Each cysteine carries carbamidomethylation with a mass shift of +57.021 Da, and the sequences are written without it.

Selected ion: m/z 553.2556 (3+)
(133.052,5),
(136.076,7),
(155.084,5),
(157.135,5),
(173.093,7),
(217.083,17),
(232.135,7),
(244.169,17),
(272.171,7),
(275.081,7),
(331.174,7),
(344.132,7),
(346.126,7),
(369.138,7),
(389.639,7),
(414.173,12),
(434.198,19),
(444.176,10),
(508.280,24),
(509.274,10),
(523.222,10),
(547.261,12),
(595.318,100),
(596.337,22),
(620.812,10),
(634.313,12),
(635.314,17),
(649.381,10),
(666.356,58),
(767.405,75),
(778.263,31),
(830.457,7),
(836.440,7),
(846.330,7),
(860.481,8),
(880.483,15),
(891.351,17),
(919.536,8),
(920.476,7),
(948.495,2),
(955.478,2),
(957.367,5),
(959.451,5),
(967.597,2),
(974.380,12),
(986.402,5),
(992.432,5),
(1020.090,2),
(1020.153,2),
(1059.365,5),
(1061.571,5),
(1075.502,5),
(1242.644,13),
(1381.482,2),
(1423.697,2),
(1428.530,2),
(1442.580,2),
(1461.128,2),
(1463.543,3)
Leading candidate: TDESGACGLTASGYIR
Estimated probability: 0.90
Mods: only the fixed ones
Monoisotopic mass: 1656.7413 Da
Precursor error: +2.2 ppm
Intensity explained: 53%
Bond coverage: 7 of 15
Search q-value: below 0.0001
Organism: Sus scrofa
Residues the ladder does not order: T1-D2, S4-G8, G13-R16
Peak identities: 508.280 [y(4)]; 595.318 [y(5)]; 666.356 [y(6)]; 767.405 [y(7)]; 880.483 [y(8)]; 217.083 [b(2)]; 346.126 [b(3)]; 778.263 [b(8)]; 891.351 [b(9)]; 920.476 [y(9)-NH3]; 974.380 [b(10)-H2O]; 173.093 [int. TA]; 136.076 [imm Y]

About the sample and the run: Source organism: Sus scrofa domesticus. For digestion, trypsin was used. Measurements were performed with TripleTOF 5600 as the instrument.